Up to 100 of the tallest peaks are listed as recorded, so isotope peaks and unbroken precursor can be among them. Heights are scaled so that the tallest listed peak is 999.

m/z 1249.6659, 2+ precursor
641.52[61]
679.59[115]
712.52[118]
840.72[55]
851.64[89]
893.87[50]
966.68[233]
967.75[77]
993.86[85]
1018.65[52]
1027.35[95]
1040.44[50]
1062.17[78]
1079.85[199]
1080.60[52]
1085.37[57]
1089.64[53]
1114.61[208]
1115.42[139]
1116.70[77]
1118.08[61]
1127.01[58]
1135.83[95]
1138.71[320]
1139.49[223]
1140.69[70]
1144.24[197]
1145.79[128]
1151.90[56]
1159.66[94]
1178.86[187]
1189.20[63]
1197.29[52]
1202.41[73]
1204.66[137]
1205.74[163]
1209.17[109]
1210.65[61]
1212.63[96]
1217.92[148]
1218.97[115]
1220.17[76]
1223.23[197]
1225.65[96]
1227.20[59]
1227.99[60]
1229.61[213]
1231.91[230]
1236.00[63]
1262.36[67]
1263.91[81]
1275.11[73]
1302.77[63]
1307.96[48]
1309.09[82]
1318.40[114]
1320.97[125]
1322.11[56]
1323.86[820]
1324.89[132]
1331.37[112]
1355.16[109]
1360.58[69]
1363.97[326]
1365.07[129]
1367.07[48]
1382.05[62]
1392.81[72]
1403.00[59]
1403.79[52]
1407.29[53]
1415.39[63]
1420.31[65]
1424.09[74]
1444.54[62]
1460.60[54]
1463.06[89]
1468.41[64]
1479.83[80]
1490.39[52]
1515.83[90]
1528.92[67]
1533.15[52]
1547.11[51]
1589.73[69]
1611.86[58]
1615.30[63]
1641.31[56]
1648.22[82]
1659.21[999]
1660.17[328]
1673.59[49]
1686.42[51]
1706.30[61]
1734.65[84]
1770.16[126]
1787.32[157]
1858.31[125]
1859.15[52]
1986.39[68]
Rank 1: AAVSALQAQPVVNAVIDGDDIIYR
Assignment confidence: very high, 99%
Alternatives: none found
Molecular formula: C110H180N30O36
Mass error: -0.2 ppm
Order taken from the database: A1-L6, P10-V11, N13-A14, G18-D19, D20-R24
Fragment annotation:
y15 1659.21
y15 iso1 1660.17
y12 1363.97
y8 966.68
b13-H2O or y11-H2O 1231.91
y9 1079.85
y10 1178.86
y16 1787.32
y12 iso1 1365.07
y16-NH3 1770.16
y17 1858.31
b14 1320.97
b8 712.52
y5 679.59
b12 1135.83
y13 1463.06
y7 851.64
y18²⁺ 993.86
b17 1648.22
y8 iso1 967.75
y18 1986.39
b7 641.52
b15-NH3 1403.00
b14 iso1 1322.11
b9 840.72
b16 1533.15
y17 iso1 1859.15

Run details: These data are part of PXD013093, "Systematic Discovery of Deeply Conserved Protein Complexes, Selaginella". The specimen is from Selaginella moellendorffii. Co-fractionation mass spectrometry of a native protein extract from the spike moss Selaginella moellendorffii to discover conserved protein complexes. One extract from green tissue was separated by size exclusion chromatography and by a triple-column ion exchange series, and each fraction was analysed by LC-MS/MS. Sample conditions: run type: fraction series; material: green tissue; extract: native protein extract, size exclusion chromatography; fraction: SEC fraction 12. The protein sample was treated with trypsin for digestion. Tandem mass spectra were obtained on Orbitrap Fusion Lumos. MS2 resolution: low (0.5 m/z tolerance).